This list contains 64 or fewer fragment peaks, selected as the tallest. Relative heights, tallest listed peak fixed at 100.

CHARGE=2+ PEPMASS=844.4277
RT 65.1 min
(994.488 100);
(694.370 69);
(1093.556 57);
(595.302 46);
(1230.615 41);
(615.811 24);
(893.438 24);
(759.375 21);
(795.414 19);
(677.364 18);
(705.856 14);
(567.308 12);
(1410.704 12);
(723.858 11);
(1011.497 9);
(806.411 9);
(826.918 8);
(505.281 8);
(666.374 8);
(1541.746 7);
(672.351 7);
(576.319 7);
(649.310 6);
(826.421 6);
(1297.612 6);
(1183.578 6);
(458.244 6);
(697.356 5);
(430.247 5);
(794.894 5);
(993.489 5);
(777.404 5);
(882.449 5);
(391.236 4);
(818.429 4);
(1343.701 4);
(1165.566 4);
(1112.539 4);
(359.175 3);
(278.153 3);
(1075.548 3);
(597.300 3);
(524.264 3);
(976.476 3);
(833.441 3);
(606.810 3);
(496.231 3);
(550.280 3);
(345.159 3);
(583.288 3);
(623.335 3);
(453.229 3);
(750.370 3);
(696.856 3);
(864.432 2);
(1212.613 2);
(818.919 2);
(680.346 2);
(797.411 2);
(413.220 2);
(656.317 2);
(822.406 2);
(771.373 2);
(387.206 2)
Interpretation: VAACLHVTSETANLMK
Confidence: almost certain, 99%
Chemical formula: C71H122N20O23S2; Calculated monoisotopic mass: 1686.8433 Da; Share of listed intensity explained: 92%; Backbone bonds with an ion: 15 of 15; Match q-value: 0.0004; Observed mass: 1686.841 Da
Fragment matches:
ion	m/z
y2	278.153
b4	345.159
internal NLM	359.175
y3	391.236
a5	430.247
internal CLHV	453.229
b5	458.244
y4	505.281
a6	567.308
y5	576.319
b12-H2O++	583.288
b6	595.302
y11-H2O++	606.810
y11++	615.811
b13++	649.310
a7	666.374
y12++	672.351
y6	677.364
b7	694.370
b14-H2O++	696.856
b14++	705.856
y13++	723.858
y14-H2O++	750.370
y14++	759.375
b15++	771.373
b8-H2O	777.404
y15++	794.894
b8	795.414
y7	806.411
b9-H2O	864.432
b9	882.449
y8	893.438
y9-H2O	976.476
b10-H2O	993.489
y9	994.488
b10	1011.497
y10-H2O	1075.548
y10	1093.556
b11	1112.539
b12-H2O	1165.566
b12	1183.578
y11-H2O	1212.613
y11	1230.615
b13	1297.612
y12	1343.701
b14	1410.704
b15	1541.746

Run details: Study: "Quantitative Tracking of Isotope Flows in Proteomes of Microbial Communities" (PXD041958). Conditions of this sample: organism: acid mine drainage microbial community; material: biofilm; time: time point 0; setting: laboratory bioreactor, 40 °C, aerobic. Enzyme used for proteolysis: trypsin. Acquisition details: instrument LTQ Orbitrap Velos, fragmentation CID.